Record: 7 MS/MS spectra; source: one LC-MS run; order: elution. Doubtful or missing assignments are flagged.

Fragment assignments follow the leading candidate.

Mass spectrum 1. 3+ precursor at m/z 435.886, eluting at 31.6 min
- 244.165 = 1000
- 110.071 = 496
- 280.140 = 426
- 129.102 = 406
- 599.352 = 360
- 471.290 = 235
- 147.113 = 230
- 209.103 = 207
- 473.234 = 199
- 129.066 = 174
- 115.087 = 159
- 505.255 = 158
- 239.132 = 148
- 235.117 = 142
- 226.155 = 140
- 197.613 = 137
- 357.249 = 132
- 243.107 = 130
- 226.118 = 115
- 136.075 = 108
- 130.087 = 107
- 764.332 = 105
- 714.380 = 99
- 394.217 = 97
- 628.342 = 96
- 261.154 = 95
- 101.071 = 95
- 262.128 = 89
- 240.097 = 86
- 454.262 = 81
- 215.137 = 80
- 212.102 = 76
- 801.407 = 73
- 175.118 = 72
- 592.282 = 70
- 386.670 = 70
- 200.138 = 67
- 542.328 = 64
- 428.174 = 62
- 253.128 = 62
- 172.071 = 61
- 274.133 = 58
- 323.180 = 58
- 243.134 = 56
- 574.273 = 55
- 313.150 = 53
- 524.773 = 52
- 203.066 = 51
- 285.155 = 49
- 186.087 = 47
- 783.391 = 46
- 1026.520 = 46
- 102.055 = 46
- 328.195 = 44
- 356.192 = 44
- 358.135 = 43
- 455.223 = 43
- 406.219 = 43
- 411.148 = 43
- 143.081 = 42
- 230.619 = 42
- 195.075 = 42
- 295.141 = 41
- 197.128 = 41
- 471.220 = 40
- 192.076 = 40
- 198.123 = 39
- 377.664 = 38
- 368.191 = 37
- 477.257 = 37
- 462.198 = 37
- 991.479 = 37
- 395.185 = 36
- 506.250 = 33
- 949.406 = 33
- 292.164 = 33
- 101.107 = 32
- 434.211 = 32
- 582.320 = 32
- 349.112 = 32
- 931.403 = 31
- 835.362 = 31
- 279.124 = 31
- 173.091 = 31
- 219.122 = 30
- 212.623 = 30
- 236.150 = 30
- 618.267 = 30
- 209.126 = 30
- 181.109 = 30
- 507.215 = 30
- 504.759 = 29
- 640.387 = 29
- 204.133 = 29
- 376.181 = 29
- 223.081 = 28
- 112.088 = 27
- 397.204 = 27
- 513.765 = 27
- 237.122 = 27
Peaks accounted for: 147.11: y1 | 244.17: y2 | 357.25: y3 | 471.29: y4 | 236.15: y4^2 | 542.33: y5 | 599.35: y6 | 714.38: y7 | 801.41: y8 | 1026.52: y10 | 513.77: y10^2 | 143.08: b2 | 280.14: b3 | 505.26: b5 | 253.13: b5^2 | 592.28: b6 | 764.33: b8 | 835.36: b9 | 949.41: b10 | 129.10: y1-H2O | 130.09: y1-NH3 | 226.16: y2-H2O | 454.26: y4-NH3 | 582.32: y6-NH3 | 783.39: y8-H2O | 504.76: y10-H2O^2 | 262.13: b3-H2O | 574.27: b6-H2O | 931.40: b10-H2O | 115.09: a2 | 477.26: a5 | 129.07: GA internal | 181.11: AH-CO internal | 186.09: AN internal | 198.12: PQ-CO internal | 203.07: SD internal | 209.10: AH internal | 226.12: PQ internal | 235.12: HP internal | 243.11: GAN internal | 295.14: PQS-H2O internal | 313.15: PQS internal | 356.19: GANL internal | 358.14: DGAN internal | 428.17: PQSD internal | 434.21: AHPQ internal | 101.07: immonium Q | 101.11: immonium K | 110.07: immonium H
Best match: AAHPQSDGANLPK [90%]
Share of listed intensity explained: 69%

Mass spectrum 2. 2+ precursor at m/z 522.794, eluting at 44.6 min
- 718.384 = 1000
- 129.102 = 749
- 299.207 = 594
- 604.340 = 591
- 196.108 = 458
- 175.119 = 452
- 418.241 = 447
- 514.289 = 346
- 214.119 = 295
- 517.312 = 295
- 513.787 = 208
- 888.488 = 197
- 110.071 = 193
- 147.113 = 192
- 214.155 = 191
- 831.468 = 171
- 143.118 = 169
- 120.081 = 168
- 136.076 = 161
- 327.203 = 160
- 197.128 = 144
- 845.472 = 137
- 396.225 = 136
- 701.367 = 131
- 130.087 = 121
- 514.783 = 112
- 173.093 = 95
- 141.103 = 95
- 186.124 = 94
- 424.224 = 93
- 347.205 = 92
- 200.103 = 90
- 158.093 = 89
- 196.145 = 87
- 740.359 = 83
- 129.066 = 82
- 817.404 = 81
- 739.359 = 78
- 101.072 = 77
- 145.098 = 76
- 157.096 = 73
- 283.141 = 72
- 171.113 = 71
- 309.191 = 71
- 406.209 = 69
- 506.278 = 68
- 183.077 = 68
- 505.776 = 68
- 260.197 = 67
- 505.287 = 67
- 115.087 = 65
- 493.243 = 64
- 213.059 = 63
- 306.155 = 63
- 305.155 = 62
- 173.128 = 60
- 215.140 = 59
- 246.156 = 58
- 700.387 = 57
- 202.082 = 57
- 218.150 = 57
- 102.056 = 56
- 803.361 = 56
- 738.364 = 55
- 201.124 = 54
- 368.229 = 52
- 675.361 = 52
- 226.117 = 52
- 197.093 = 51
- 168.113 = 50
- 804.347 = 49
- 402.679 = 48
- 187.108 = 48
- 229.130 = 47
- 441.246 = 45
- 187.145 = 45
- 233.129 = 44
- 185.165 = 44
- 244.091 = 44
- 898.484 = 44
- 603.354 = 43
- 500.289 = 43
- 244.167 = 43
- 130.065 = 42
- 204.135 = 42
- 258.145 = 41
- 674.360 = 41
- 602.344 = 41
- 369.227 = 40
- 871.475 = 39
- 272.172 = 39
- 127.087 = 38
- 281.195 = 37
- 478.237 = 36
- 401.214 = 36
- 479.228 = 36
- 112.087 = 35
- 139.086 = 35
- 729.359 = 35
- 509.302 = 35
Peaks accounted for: 175.12: y1 | 246.16: y2 | 347.21: y3 | 418.24: y4 | 517.31: y5 | 604.34: y6 | 718.38: y7 | 831.47: y8 | 888.49: y9 | 157.10: b1 | 214.12: b2 | 327.20: b3 | 441.25: b4 | 158.09: y1-NH3 | 229.13: y2-NH3 | 401.21: y4-NH3 | 196.11: b2-H2O | 197.09: b2-NH3 | 309.19: b3-H2O | 424.22: b4-NH3 | 129.10: a1 | 186.12: a2 | 299.21: a3 | 513.79: precursor-H2O^2 | 143.12: GL-CO internal | 145.10: AT-CO internal | 171.11: GL internal | 173.09: AT internal | 187.11: SV internal | 202.08: NS internal | 258.15: SVA internal | 112.09: immonium R-NH3
Best match: [Formyl]-KGLNSVATAR [90%]
Share of listed intensity explained: 57%

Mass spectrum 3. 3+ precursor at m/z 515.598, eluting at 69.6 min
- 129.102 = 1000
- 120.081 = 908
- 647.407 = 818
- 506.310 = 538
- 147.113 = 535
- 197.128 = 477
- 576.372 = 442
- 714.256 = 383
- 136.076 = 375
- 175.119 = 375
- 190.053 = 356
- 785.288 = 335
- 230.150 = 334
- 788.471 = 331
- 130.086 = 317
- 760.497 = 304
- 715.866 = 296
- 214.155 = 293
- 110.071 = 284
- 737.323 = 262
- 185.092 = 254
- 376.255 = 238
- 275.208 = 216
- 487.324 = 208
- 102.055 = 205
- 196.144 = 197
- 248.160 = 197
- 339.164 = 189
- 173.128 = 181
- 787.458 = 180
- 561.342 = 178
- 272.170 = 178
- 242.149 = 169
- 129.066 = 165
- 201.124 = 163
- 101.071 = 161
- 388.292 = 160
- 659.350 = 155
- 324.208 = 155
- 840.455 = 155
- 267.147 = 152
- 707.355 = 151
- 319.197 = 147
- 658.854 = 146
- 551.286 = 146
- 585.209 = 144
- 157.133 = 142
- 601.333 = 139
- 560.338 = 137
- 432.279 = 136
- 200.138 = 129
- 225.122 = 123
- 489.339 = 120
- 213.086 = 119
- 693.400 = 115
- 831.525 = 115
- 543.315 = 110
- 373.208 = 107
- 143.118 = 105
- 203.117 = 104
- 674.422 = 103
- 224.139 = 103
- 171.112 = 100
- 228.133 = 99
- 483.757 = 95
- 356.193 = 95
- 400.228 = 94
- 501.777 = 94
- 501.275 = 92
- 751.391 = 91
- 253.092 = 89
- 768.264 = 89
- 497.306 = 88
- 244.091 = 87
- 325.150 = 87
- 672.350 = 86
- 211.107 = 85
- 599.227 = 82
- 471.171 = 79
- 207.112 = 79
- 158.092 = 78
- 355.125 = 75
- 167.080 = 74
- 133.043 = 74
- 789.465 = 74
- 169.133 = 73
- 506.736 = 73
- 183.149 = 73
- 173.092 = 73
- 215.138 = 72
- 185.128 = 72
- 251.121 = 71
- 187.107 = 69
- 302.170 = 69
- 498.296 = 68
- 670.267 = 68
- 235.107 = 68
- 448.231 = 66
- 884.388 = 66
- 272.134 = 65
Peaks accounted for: 147.11: y1 | 275.21: y2 | 376.26: y3 | 489.34: y4 | 576.37: y5 | 647.41: y6 | 324.21: y6^2 | 760.50: y7 | 831.53: y8 | 213.09: b2 | 471.17: b4 | 585.21: b5 | 714.26: b6 | 785.29: b7 | 129.10: y1-H2O | 130.09: y1-NH3 | 768.26: b7-NH3 | 185.09: a2 | 302.17: SIT internal | 373.21: ASIT internal | 599.23: PEENE internal | 670.27: PEENEA internal | 102.06: immonium E
Best match: N[Deamidated]PEENEAIASITKK [85%]; else NPEEN[Deamidated]EAIASITKK [5%]
Localization is not certain.
Share of listed intensity explained: 33%

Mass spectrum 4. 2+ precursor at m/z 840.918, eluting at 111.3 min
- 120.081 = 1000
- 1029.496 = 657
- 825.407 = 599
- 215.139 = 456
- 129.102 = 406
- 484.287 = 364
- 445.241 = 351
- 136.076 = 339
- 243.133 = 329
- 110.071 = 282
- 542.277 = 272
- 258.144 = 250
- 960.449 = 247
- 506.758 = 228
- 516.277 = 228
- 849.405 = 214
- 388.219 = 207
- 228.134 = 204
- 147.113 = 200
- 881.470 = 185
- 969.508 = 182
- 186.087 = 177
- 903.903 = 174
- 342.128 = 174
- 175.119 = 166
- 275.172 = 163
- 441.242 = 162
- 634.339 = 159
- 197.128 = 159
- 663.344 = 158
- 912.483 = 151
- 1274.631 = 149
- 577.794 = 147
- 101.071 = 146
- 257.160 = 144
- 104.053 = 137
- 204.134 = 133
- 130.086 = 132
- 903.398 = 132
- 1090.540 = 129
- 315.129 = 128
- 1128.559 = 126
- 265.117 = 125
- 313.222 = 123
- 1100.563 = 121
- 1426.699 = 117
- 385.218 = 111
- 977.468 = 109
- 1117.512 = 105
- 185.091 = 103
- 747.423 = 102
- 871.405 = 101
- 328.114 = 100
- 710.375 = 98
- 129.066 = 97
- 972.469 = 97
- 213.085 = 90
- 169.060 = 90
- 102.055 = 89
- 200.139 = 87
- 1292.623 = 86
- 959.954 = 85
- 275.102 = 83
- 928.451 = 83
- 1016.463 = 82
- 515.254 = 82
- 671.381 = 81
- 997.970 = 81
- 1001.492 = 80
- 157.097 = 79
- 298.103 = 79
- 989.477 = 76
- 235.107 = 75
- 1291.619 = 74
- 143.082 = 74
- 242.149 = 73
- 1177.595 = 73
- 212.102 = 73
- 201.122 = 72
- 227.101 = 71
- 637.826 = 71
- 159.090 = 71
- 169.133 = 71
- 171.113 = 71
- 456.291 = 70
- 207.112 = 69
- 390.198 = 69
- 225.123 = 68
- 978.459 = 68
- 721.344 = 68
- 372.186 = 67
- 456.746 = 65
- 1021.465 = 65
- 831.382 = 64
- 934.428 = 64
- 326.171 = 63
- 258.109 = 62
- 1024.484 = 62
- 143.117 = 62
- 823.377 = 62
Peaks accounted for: 147.11: y1 | 204.13: y2 | 388.22: y4 | 445.24: y5 | 516.28: y6 | 663.34: y7 | 849.41: y8 | 977.47: y9 | 1291.62: y12 | 243.13: b2 | 390.20: b3 | 129.10: y1-H2O | 130.09: y1-NH3 | 960.45: y9-NH3 | 225.12: b2-H2O | 102.06: a1 | 215.14: a2 | 101.07: immonium Q | 120.08: immonium F | 1292.62: y12 13C
Best match: ELFSNLQE[Carbamidomethyl]FAGPSGK [90%]
Share of listed intensity explained: 31%

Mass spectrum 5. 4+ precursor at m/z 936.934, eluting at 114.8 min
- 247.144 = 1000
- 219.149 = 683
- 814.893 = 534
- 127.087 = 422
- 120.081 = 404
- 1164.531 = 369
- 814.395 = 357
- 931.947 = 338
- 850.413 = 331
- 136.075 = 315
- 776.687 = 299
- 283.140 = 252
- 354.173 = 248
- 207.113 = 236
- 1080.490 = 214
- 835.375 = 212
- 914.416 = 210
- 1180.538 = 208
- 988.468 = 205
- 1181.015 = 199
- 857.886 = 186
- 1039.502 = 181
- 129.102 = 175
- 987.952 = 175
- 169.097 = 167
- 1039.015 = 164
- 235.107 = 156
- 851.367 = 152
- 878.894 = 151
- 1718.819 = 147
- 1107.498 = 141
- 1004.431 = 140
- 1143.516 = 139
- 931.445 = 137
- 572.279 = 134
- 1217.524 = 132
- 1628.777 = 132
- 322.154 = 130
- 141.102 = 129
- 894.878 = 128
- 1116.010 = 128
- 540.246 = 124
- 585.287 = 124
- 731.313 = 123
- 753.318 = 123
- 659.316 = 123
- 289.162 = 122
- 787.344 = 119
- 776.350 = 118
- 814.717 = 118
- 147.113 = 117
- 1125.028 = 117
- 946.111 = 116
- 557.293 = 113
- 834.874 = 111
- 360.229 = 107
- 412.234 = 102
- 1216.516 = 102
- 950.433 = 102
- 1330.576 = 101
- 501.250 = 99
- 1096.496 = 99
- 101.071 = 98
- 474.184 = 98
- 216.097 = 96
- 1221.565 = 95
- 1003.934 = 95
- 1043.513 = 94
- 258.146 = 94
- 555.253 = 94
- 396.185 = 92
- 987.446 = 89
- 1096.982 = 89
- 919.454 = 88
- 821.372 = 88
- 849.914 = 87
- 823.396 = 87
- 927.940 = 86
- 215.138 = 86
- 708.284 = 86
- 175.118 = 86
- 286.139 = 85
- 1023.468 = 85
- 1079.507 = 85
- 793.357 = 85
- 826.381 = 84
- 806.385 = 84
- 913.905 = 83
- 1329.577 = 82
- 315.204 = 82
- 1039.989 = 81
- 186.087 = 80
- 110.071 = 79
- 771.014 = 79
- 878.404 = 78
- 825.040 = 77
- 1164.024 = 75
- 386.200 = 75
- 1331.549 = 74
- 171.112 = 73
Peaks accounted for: 147.11: y1 | 412.23: y3 | 1043.51: y8 | 1628.78: y13 | 814.89: y13^2 | 850.41: y14^2 | 931.95: y15^2 | 988.47: y16^2 | 659.32: y16^3 | 1039.02: y17^2 | 1125.03: y19^2 | 878.40: y30^4 | 235.11: b2 | 708.28: b6 | 821.37: b7 | 1107.50: b10 | 129.10: y1-H2O | 258.15: y2-NH3 | 806.39: y13-NH3^2 | 1116.01: y19-H2O^2 | 207.11: a2 | 1079.51: a10 | 474.18: SQEE internal | 101.07: immonium Q | 110.07: immonium H | 120.08: immonium F | 136.08: immonium Y
Best match: AYSQEEITQGLEM[Oxidation]GDTLYAPYSTHFQLQN[Deamidated]HQK [50%]; else AYSQEEITQGLEM[Oxidation]GDTLYAPYSTHFQLQ[Deamidated]NHQK [15%]; else AYSQEEITQGLEM[Oxidation]GDTLYAPYSTHFQ[Deamidated]LQNHQK [15%]; else AYSQEEITQGLEM[Oxidation]GDTLYAPYSTHFQLQNHQ[Deamidated]K [5%]
Localization is not certain.

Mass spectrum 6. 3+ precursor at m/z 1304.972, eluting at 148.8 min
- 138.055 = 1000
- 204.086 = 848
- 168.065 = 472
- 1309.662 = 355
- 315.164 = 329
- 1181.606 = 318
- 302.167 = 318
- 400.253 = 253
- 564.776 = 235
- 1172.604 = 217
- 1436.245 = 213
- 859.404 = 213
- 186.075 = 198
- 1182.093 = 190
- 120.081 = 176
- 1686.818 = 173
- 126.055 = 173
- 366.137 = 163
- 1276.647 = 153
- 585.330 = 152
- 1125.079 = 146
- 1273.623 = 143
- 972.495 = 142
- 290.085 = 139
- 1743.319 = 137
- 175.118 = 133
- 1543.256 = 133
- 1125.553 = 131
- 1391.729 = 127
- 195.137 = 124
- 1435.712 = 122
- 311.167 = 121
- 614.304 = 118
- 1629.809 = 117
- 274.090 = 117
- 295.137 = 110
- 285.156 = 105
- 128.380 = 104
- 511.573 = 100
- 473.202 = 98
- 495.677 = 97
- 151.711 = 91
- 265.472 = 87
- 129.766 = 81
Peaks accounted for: 175.12: y1 | 585.33: y5 | 859.40: y7 | 972.50: y8 | 1172.60: y10 | 1309.66: y11 | 1125.08: y20^2 | 1181.61: y21^2 | 1435.71: y25^2 | 1743.32: y31^2 | 315.16: b4 | 1391.73: y12-NH3 | 285.16: GIN internal | 120.08: immonium F
Best match: TGVGINN[Deamidated]GDDVDFFVLLDNVAAEQVHSLLNC[Carbamidomethyl]PALER [40%]; else TGVGINNGDDVDFFVLLDN[Deamidated]VAAEQVHSLLNC[Carbamidomethyl]PALER [25%]; else TGVGIN[Deamidated]NGDDVDFFVLLDNVAAEQVHSLLNC[Carbamidomethyl]PALER [10%]; else TGVGINNGDDVDFFVLLDNVAAEQ[Deamidated]VHSLLNC[Carbamidomethyl]PALER [10%]
Localization is not certain.

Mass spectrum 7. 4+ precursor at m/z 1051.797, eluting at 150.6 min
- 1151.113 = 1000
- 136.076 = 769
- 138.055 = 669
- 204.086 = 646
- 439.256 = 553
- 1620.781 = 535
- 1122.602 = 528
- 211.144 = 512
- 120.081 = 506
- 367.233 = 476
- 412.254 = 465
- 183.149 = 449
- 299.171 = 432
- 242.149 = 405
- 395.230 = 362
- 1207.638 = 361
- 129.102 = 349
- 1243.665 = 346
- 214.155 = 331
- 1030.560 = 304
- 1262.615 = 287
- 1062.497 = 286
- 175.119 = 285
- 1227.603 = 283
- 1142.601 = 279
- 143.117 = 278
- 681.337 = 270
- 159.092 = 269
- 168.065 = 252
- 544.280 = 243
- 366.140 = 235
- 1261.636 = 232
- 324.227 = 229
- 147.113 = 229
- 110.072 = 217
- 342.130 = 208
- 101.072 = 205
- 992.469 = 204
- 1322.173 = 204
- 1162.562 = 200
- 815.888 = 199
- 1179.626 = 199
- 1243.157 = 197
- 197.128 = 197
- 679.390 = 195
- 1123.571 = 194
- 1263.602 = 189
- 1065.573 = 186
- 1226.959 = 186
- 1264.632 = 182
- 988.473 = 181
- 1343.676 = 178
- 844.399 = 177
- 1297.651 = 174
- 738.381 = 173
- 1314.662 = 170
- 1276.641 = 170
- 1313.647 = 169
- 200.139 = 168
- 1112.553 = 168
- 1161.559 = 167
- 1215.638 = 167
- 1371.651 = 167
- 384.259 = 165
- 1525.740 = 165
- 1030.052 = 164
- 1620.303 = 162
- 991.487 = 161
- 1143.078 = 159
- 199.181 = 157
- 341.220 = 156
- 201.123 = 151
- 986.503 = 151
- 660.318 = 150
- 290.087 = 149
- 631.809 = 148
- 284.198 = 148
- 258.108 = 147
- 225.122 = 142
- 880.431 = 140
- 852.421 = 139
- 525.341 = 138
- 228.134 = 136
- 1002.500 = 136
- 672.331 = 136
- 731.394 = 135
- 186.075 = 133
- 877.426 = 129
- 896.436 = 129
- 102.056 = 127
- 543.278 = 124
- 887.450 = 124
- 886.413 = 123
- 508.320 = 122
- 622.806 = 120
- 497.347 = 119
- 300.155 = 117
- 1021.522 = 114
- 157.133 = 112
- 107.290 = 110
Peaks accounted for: 147.11: y1 | 544.28: y4 | 681.34: y5 | 844.40: y6 | 991.49: y7 | 1062.50: y8 | 1161.56: y9 | 242.15: b2 | 299.17: b3 | 412.25: b4 | 525.34: b5 | 129.10: y1-H2O | 1620.78: y13-NH3 | 225.12: b2-NH3 | 395.23: b4-NH3 | 508.32: b5-NH3 | 101.07: a1 | 214.16: a2 | 384.26: a4 | 497.35: a5 | 284.20: LGI internal | 324.23: IIP internal | 342.13: DPE internal | 439.26: PLLD internal | 102.06: immonium E | 110.07: immonium H | 120.08: immonium F | 136.08: immonium Y | 1162.56: y9 13C
Best match: QLGIIPLLDPEDVFTENPDEKSIITYVVAFYHYFSK isolated at M+3 [85%]
Share of listed intensity explained: 34%

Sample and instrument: Organism of origin: Mus musculus. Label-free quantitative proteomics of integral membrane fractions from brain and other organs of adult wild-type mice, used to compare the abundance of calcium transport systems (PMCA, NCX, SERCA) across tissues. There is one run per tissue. Recorded for this sample: genotype: wild type; material: lung; extract: integral membrane fraction (carbonate-extracted); time: adult. Protease: trypsin.